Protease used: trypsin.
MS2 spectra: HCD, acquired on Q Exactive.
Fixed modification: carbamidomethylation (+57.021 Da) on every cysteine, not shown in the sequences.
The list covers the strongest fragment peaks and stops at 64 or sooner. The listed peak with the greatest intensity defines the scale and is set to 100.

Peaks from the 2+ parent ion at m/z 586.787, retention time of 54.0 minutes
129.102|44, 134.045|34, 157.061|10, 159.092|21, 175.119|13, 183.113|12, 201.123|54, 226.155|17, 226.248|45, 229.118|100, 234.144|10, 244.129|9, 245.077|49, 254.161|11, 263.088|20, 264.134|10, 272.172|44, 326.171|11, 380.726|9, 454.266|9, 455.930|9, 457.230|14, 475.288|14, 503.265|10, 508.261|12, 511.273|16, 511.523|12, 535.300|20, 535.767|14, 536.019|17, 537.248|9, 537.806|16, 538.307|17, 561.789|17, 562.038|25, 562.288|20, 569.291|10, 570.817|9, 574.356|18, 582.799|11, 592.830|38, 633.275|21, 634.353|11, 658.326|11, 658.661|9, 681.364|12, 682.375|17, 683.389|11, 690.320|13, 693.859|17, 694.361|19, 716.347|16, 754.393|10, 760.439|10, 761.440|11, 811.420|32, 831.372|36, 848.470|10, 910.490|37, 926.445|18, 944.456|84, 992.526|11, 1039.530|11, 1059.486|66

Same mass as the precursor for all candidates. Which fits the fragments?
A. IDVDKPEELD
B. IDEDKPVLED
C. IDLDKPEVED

C. b and y ions matched in the spectrum: 6 for A, 7 for B and 12 for C.

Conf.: 0.99
Matched peaks: y1 (134.05), a2 (201.12), int(KP) (226.16), b2 (229.12), int(DK) (244.13), y2-H2O (245.08), y2 (263.09), int(PEV) (326.17), int(LDKP) (454.27), b4 (457.23), b6 (682.38), y6 (716.35), b7 (811.42), y7 (831.37), b8 (910.49), y8-H2O (926.45), y8 (944.46), b9 (1039.53), y9 (1059.49)